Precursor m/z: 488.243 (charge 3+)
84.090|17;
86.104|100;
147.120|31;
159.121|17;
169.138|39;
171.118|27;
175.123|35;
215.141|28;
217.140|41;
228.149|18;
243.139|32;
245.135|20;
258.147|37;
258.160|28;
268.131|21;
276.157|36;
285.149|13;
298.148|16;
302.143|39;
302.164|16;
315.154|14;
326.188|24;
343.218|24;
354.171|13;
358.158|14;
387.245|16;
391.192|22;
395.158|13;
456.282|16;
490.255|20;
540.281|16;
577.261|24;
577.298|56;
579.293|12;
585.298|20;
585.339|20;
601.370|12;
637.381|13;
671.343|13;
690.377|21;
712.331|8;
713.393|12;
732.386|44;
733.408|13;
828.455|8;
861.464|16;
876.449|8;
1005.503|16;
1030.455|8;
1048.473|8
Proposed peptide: LMGIEDNISVDEK
ID confidence: 99%
Elemental formula: C61H103N15O24S | Share of listed intensity explained: 31% | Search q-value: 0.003 | Protein: Fructose-bisphosphate aldolase (fba, P56109)
Matched peaks: 147.12 (y1) | 217.14 (a2) | 245.14 (b2) | 258.15 (y2-H2O) | 276.16 (y2) | 302.14 (internal SVD) | 302.16 (b3) | 391.19 (y3) | 490.26 (y4) | 577.30 (y5) | 690.38 (y6) | 1030.46 (y9-H2O) | 1048.47 (y9)

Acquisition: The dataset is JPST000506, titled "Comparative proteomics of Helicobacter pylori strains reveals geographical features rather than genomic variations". Proteolysis: trypsin.